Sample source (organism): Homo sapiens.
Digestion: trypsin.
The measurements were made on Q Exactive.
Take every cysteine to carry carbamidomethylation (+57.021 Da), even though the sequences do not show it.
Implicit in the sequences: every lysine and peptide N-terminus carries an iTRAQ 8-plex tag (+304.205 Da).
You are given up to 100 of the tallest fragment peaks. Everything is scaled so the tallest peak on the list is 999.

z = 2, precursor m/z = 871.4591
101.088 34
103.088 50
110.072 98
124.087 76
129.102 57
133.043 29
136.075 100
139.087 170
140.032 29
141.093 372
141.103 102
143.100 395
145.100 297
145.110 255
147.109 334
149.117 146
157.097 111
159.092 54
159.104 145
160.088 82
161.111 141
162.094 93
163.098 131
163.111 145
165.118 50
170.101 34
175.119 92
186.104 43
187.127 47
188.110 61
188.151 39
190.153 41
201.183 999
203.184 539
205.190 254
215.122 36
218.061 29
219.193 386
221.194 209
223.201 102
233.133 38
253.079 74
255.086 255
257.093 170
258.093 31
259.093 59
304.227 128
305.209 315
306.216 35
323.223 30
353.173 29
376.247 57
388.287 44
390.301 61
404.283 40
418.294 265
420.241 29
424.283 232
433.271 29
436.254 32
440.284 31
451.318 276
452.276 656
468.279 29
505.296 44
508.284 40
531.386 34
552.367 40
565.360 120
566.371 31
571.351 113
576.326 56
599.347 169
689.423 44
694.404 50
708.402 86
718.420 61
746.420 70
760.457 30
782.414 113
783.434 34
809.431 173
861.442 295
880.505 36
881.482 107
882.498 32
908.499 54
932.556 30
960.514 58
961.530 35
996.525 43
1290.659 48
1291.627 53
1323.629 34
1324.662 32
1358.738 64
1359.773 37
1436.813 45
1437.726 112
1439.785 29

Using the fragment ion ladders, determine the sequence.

The precursor has m/z 871.4591 and charge 2+, which gives a neutral mass of 1740.904 Da.

y series from the C-terminal end, starting value H2O + H+ (19.018):
y1 451.318: +432.300 = K(+304.21)
y2 565.360: +114.042 = N
y4 782.414: +217.054 = perhaps C(+57.02) + G (order unknown)
y5 881.482: +99.068 = V
y6 996.525: +115.043 = D
y8 1290.659: +294.134 = maybe F + F
Last y -> MH+ (whole peptide): 451.25 = F with the terminal +304.21

b ladder (N-terminus first), start = proton (1.007):
b1 452.276: +451.269 = F with the terminal +304.21
b2 599.347: +147.071 = F
b3 746.420: +147.073 = F
b4 861.442: +115.022 = D
b5 960.514: +99.072 = V
b? 1291.627: +331.113 = an open gap
From the last b ion to the whole peptide (MH+ - H2O): 432.27 = K(+304.21)

These singly charged ions give only part of the sequence: FFFDV[217.054]NK.

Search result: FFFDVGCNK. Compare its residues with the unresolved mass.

The gap of 217.054 is GC(cam), calculated 217.052.
Peptide mass: 1740.912 Da (calculated).

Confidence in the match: secure
Peaks accounted for: 452.276 b_1, 861.442 b_4, 451.318 y_1, 424.283 a_1, 599.347 b_2, 565.360 y_2, 571.351 a_2, 782.414 y_4, 881.482 y_5, 746.420 b_3, 718.420 a_3, 960.514 b_5, 1291.627 b_8, 1290.659 y_8, 996.525 y_6, 133.043 Imm-C(cam)